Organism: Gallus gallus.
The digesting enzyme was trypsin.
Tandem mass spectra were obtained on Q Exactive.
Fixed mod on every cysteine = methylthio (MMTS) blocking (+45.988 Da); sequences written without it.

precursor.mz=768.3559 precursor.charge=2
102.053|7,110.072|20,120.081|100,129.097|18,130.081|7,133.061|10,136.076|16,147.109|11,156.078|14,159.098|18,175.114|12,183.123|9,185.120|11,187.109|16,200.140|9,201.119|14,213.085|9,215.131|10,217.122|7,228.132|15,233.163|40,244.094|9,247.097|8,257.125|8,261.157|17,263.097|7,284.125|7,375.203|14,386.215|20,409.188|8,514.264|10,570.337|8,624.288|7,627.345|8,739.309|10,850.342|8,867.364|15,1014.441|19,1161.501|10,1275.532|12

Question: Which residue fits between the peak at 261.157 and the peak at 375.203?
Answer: For a gap of 114.046, the match is asparagine (N), with residue mass 114.043.

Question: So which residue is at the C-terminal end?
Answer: K (lysine).

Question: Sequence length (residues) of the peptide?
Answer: 12 residues.

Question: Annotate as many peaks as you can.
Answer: 120.081 (immonium F), 200.140 (LN-CO internal), 228.132 (LN internal), 233.163 (a2), 261.157 (b2), 375.203 (b3), 409.188 (y3), 624.288 (y5), 739.309 (y6), 850.342 (y7-NH3), 867.364 (y7), 1014.441 (y8), 1161.501 (y9), 1275.532 (y10)

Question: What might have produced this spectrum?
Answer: {"FLNFFQDNTCLK": "99%"}

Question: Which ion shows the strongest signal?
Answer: You are looking at immonium F at m/z 120.081, which corresponds to the immonium ion of phenylalanine.

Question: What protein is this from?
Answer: GDNF family receptor alpha-1 (GFRA1, O13156), residues 327 to 338.

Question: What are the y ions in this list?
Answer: y3, y5, y6, y7, y8, y9 and y10.